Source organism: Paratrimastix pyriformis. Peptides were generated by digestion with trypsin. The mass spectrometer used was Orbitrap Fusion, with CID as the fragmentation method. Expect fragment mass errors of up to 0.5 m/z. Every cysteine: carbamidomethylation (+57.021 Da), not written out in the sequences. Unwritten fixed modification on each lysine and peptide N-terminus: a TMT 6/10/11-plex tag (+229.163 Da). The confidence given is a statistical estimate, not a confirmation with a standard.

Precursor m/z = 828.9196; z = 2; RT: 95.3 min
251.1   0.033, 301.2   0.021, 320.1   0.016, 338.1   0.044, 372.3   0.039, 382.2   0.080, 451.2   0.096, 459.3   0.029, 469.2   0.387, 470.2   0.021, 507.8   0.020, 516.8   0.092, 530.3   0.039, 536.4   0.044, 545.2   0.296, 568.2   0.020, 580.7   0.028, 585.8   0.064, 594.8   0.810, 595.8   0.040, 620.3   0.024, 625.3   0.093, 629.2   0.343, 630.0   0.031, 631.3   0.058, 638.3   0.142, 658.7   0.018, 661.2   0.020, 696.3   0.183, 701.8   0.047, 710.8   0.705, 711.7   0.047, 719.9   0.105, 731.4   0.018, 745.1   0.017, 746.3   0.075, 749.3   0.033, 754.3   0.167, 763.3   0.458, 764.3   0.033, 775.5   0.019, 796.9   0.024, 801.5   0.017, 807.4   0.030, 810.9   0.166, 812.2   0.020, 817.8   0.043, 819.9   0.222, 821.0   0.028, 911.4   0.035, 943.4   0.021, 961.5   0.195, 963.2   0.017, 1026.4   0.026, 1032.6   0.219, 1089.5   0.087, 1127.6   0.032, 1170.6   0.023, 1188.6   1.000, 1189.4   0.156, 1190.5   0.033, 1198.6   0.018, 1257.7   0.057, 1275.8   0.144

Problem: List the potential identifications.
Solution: AASATDSQAGVSYSL (very strong, 99%)

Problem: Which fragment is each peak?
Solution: 301.2 (b1); 372.3 (b2); 382.2 (y3); 451.2 (y4-H2O); 459.3 (b3); 469.2 (y4); 470.2 (y4 iso1); 530.3 (b4); 568.2 (y5); 625.3 (y6); 631.3 (b5); 696.3 (y7); 746.3 (b6); 807.4 (y8-NH3); 819.9 (prec-H2O²⁺); 911.4 (y9); 943.4 (b8-H2O); 961.5 (b8); 1026.4 (y10); 1032.6 (b9); 1089.5 (b10); 1127.6 (y11); 1170.6 (b11-H2O); 1188.6 (b11); 1189.4 (b11 iso1); 1198.6 (y12); 1257.7 (b12-H2O); 1275.8 (b12)

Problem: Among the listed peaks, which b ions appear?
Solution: b1, b2, b3, b4, b5, b6, b8, b9, b10, b11 and b12.

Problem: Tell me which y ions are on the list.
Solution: y3, y4, y5, y6, y7, y9, y10, y11 and y12.